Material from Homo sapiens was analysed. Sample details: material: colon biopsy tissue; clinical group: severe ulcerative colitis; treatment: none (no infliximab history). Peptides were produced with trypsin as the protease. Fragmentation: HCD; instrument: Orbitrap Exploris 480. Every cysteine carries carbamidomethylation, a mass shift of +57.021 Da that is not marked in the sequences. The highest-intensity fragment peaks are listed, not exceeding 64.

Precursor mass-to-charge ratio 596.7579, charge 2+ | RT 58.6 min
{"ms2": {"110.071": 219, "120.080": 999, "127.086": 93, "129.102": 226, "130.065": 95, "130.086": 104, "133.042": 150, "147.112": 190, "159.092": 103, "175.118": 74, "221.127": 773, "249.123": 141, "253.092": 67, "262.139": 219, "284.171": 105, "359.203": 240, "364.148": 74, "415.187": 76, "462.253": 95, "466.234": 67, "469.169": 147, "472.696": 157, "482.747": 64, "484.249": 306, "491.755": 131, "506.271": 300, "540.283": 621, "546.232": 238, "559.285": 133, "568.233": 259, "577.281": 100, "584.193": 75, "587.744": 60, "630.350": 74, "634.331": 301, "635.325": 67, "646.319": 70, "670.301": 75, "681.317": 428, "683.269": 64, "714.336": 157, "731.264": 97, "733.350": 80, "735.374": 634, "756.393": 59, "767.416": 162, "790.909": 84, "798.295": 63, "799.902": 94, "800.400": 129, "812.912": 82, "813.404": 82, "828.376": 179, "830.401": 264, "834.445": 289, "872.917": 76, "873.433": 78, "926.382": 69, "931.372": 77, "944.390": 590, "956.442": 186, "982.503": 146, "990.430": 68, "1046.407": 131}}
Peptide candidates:
* TFDDHDTVDK | confident
Elemental formula: C50H73N13O21
Calculated mass: 1191.5044 Da
Intensity explained: 42%
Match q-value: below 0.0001
Species: Homo sapiens
Stretches of unproven order: T7-V8
Matched peaks: imm(H) = 110.071, imm(F) = 120.080, y1-H2O = 129.102, y1-NH3 = 130.086, y1 = 147.112, a2 = 221.127, b2 = 249.123, y2 = 262.139, b3 = 364.148, y7++ = 415.187, y4 = 462.253, DHDT internal = 469.169, y8++ = 472.696, y9++ = 546.232, y5 = 577.281, precursor-H2O++ = 587.744, y6 = 714.336, b6 = 731.264, y8-H2O = 926.382, b8 = 931.372, y8 = 944.390, b9 = 1046.407